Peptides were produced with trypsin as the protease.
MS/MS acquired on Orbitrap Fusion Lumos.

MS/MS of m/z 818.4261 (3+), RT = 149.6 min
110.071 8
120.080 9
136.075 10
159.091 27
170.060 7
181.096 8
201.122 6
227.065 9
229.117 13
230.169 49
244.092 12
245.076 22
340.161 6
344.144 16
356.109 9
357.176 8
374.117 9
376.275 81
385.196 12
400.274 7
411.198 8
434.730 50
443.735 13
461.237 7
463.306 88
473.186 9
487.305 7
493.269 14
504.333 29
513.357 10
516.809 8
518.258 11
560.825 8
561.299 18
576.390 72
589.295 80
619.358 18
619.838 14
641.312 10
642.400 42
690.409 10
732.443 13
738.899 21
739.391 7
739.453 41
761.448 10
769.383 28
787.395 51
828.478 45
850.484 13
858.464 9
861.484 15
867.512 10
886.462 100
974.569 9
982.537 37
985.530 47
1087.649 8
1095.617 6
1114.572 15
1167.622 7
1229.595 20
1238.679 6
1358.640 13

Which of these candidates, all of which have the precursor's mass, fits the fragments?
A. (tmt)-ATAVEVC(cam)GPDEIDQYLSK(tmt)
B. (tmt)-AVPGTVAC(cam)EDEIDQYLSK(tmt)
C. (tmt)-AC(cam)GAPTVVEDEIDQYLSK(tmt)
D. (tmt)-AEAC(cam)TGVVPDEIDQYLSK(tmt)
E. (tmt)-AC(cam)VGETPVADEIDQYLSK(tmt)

C: (tmt)-AC(cam)GAPTVVEDEIDQYLSK(tmt). Matched ions (b and y): 10 for A, 12 for B, 16 for C, 10 for D and 11 for E.

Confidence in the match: 99%
Fragment ions:
376.275 → y1
463.306 → y2
576.390 → y3
739.453 → y4
867.512 → y5
982.537 → y6
1095.617 → y7
461.237 → b2
518.258 → b3
589.295 → b4
787.395 → b6
886.462 → b7
985.530 → b8
1114.572 → b9
1229.595 → b10
1358.640 → b11
850.484 → y5-NH3
769.383 → b6-H2O
561.299 → a4
858.464 → a7
201.122 → int(TV)
227.065 → int(ED-H2O)
229.117 → int(VE)
244.092 → int(DQ)
245.076 → int(ED)
344.144 → int(VED)
356.109 → int(EDE-H2O)
357.176 → int(IDQ)
374.117 → int(EDE)
473.186 → int(VEDE)
641.312 → int(PTVVED)
136.075 → immonium Y
230.169 → intact tag